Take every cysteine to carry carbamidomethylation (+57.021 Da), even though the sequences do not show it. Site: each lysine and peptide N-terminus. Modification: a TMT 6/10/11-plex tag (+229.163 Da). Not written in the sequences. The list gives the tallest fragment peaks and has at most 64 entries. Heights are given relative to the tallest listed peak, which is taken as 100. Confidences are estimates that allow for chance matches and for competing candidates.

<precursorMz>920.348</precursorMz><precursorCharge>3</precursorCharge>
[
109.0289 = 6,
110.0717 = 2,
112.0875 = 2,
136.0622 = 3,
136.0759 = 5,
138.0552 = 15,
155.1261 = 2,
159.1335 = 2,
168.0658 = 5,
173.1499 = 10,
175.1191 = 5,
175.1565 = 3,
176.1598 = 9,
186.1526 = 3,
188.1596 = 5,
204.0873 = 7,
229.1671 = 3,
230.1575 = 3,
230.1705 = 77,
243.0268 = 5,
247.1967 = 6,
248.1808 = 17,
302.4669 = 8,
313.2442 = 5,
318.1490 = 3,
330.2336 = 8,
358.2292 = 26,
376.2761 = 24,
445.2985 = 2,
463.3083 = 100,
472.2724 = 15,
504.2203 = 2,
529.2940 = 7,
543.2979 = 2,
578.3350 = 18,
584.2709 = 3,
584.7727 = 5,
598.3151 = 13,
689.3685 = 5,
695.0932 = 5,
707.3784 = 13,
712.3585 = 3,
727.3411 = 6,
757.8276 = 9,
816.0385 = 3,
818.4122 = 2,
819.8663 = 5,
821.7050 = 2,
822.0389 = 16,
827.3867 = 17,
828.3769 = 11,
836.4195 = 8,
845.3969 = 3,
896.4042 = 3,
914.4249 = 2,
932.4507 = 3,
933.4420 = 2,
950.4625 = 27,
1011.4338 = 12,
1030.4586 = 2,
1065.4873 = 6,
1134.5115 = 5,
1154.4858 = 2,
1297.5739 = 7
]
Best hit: unknown

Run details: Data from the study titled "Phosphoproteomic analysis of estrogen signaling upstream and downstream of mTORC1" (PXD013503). Sample: Homo sapiens. Sample details: strain: MCF-7; material: cells; mixed conditions: estrogen; estrogen plus rapamycin. The instrument was Q Exactive.